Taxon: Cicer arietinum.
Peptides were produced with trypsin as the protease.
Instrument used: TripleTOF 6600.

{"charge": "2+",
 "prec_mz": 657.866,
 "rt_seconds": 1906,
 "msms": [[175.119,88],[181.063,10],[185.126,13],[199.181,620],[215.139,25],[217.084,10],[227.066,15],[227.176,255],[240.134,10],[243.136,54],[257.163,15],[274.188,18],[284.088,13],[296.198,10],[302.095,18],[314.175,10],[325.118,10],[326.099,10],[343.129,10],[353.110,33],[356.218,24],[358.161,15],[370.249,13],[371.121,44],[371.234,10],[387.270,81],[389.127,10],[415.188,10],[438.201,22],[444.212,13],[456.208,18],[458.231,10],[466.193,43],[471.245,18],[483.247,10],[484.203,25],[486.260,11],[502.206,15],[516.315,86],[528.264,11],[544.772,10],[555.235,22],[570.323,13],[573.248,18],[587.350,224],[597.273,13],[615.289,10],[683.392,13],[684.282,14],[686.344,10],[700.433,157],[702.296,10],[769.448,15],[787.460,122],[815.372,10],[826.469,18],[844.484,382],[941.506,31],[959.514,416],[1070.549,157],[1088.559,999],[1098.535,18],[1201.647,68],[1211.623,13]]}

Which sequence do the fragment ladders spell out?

The precursor, m/z 657.866 with charge state 2+, has neutral mass 1313.717 Da.

y fragments, read from the C-terminus, starting with one water and one proton (19.018):
y1 175.119: +156.101 = R
y2 274.188: +99.069 = V
y3 387.270: +113.082 = L/I
y4 516.315: +129.045 = E
y5 587.350: +71.035 = A
y6 700.433: +113.083 = L/I
y7 787.460: +87.027 = S
y8 844.484: +57.024 = G
y9 959.514: +115.030 = D
y10 1088.559: +129.045 = E
y11 1201.647: +113.088 = L/I
Delta mass, final y ion to intact peptide (MH+): 113.08 = L/I

b series, read from the N-terminus, beginning at a proton (1.007):
b2 227.176: +226.169 = tentatively L/I + L/I
b3 356.218: +129.042 = E
b4 471.245: +115.027 = D
b5 528.264: +57.019 = G
b6 615.289: +87.025 = S

Peptide match LIEDGSLAELVR; calc. mass 1313.719 Da. The steps do not tell L from I, so the letters chosen there are not shown by the ladders.

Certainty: 99%
Matched peaks: {"y10": 1088.559, "a2": 199.181, "y9": 959.514, "y8": 844.484, "b2": 227.176, "y5": 587.350, "y6": 700.433, "y10-18": 1070.549, "y7": 787.460, "y1": 175.119, "y4": 516.315, "y3": 387.270, "y11": 1201.647, "internal IE": 243.136, "y9-18": 941.506, "internal IE-28": 215.139, "b3": 356.218, "y8-18": 826.469, "y2": 274.188, "b4": 471.245, "y2-17": 257.163, "y7-18": 769.448, "internal IED": 358.161, "internal LA": 185.126, "y3-17": 370.249, "y5-17": 570.323, "b5": 528.264, "b6": 615.289, "internal EDGS": 389.127, "y10^2": 544.772}